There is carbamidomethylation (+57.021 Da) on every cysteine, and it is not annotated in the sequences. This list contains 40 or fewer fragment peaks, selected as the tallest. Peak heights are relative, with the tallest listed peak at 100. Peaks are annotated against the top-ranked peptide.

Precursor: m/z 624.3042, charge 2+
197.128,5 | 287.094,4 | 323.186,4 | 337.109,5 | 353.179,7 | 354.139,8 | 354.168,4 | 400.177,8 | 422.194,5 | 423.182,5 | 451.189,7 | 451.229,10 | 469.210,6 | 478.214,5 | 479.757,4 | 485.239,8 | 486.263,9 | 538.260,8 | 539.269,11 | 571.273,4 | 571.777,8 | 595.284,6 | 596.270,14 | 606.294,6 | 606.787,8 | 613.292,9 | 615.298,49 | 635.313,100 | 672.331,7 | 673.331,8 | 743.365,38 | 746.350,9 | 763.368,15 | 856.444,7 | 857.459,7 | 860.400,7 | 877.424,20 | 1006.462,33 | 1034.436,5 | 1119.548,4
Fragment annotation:
* 353.18 = b3-H2O
* 354.17 = b3-NH3
* 451.23 = y3
* 485.24 = b4
* 538.26 = y4
* 595.28 = b5-H2O
* 596.27 = b5-NH3
* 613.29 = b5
* 615.30 = precursor-H2O++
* 635.31 = y5
* 746.35 = y6-NH3
* 763.37 = y6
* 860.40 = y7-NH3
* 877.42 = y7
* 1006.46 = y8
* 1119.55 = y9
Peptide: QLENQPSEFR - 0.99
Modifications: none
Chemical formula: C53H82N16O19
Precursor mass error: -0.3 ppm
Matched intensity: 62%
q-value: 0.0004
From protein: mRNA export factor RAE1 (RAE1, P78406)
Location: 196-205
Taxon: Homo sapiens
Cleavage: one end was not made by the enzyme

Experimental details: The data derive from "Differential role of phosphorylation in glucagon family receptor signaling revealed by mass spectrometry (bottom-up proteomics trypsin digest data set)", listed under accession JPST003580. Sample source (organism): Homo sapiens. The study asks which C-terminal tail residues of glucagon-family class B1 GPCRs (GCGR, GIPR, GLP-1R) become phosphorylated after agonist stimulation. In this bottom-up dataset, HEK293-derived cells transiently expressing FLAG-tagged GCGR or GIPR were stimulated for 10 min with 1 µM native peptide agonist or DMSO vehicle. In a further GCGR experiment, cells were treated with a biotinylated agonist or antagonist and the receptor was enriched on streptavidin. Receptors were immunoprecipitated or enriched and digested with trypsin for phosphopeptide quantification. FreeStyle 293-F lysates; anti-FLAG (or streptavidin) enrichment on AssayMap Bravo; reduction, alkylation, trypsin/Lys-C digest; nanoElute C18 80 min gradient on timsTOF Pro, DDA-PASEF and DIA-PASEF; Mascot search and Skyline quantification. Sample conditions: strain: FreeStyle 293-F; material: cells; treatment: glucagon (1-29); dose: 1 µM; time: 10 min. enzyme=trypsin.